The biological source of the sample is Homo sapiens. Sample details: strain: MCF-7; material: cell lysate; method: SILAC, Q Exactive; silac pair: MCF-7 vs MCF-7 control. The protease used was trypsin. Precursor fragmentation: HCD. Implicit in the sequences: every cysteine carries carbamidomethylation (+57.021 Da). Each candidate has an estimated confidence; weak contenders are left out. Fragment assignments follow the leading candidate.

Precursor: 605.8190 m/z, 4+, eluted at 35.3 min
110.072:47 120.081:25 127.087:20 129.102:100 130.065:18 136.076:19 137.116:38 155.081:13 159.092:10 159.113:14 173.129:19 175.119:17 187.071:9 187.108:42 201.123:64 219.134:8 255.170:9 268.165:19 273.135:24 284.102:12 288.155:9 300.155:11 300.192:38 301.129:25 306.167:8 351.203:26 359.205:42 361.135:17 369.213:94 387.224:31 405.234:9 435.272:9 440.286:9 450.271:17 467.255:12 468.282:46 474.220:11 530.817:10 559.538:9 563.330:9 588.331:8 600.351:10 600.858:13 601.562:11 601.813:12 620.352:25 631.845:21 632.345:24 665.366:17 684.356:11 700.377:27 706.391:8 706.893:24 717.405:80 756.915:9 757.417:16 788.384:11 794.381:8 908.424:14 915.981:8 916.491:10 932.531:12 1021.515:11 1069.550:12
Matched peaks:
mz,ion
175.119,y1 +R
435.272,y3 +FI
563.330,y4 +Q
620.352,y5 +G
717.405,y6 +P
359.205,y6(2+)
932.531,y8 +SK
530.817,y9(2+) +K
588.331,y10(2+) +D
631.845,y11(2+) +S
700.377,y12(2+) +H
467.255,y12(3+)
756.915,y13(2+) +L
915.981,y16(2+) +GFN
684.356,y18(3+) +GY
1069.550,y19(2+) +S
559.538,y20(4+) +P
794.381,b8
908.424,b9 +N
1021.515,b10 +L
788.384,b15(2+)
601.562,p-NH3(4+)
110.072,imm(H)
120.081,imm(F)
136.076,imm(Y)
601.813,p-NH3(4+)+i
632.345,y11(2+)+i
757.417,y13(2+)+i
916.491,y16(2+)+i
Proposed sequence: KGPSGYGFNLHSDKSKPGQFIR
Conf.: very high, 99%
Mods: none
Mass error: +3.0 ppm
Share of listed intensity explained: 39%
Backbone bonds with an ion: 17 of 21
Taxon: Homo sapiens
Precursor neutral mass: 2419.247 Da